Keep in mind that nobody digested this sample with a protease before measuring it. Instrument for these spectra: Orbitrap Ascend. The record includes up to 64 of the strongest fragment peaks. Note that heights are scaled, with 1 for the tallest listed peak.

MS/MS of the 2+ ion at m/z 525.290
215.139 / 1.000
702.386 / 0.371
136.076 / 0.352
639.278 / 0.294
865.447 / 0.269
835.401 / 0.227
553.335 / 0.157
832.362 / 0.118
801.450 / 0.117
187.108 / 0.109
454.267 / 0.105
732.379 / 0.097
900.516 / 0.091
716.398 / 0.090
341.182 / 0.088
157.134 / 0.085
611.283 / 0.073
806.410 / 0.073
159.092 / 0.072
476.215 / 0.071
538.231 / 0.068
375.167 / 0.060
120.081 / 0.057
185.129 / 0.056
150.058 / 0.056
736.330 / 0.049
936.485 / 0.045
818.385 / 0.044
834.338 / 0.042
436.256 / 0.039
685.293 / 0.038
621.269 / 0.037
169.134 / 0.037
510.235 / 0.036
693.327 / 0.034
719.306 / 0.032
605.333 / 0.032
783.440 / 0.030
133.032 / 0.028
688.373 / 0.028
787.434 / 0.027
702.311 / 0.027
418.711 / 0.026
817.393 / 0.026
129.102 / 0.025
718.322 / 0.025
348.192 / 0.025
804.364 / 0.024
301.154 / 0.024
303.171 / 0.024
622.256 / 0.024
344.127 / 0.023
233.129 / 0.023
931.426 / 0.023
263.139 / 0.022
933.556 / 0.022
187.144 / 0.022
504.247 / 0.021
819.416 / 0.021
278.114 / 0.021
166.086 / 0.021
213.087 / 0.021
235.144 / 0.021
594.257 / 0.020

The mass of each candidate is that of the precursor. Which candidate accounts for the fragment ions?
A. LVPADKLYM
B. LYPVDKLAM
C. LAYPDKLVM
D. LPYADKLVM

The peptide is LAYPDKLVM (C).

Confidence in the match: almost certain, 99%
Peak assignments: y6 702.39 | imm Y 136.08 | y7 865.45 | internal PDKLV 553.34 | b7 801.45 | internal PDKL 454.27 | b8 900.52 | internal PDK 341.18 | a2 157.13 | b2 185.13 | y1 150.06 | y8 936.49 | y5 605.33 | b7-H2O 783.44 | b6 688.37 | b3 348.19 | y5++ 303.17 | internal YPDK 504.25